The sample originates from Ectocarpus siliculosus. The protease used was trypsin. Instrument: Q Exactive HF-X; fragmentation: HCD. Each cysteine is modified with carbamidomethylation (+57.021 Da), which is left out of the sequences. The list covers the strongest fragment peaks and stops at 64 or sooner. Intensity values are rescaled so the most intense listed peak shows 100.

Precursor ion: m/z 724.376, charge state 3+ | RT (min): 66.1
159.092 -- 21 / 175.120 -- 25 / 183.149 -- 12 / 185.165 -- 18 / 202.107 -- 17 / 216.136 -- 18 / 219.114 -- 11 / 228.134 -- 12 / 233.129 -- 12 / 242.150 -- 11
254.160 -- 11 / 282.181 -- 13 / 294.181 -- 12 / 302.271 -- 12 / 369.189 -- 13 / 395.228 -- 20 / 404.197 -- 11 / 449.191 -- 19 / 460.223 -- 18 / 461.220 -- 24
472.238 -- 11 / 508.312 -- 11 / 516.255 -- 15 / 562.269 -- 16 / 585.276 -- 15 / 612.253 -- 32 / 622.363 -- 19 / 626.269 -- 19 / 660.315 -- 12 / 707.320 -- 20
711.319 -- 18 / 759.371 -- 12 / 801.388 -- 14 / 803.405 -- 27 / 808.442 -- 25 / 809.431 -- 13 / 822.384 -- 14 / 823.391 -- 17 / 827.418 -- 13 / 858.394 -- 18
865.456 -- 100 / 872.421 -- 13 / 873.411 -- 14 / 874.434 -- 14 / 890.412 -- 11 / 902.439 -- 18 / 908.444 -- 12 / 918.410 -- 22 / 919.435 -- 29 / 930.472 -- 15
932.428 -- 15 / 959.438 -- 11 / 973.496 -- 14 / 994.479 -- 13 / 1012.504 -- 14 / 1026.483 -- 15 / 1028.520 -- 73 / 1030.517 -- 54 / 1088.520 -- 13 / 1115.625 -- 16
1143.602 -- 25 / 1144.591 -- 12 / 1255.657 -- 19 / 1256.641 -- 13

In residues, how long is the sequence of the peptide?
21 residues in total.

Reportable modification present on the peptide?
No modification to report.

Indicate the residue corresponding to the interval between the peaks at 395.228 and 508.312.
A gap of 113.084 fits leucine or isoleucine (L/I), residue mass 113.084.

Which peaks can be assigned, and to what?
Imm-W 159.092
b2 216.136
internal GGL 228.134
y2 294.181
y3 395.228
internal PATTT 472.238
y4 508.312
y5 622.363
y6 808.442
b9-H2O 827.418
y7 865.456
b19-H2O 2+ 930.472
b11 973.496
b12-H2O 1012.504
y8 1028.520
b12 1030.517
b13 1143.602
y11 1255.657

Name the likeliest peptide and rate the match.
SKPATTTGTAGGLYGWNLTFK
Conf.: 99%

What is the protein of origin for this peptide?
NADH dehydrogenase [ubiquinone] iron-sulfur protein 4, mitochondrial (NDA, D7FUB1), residues 107 to 127.

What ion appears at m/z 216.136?
The signal at m/z 216.136 corresponds to b2, namely the first 2 residues (SK), charge 1+.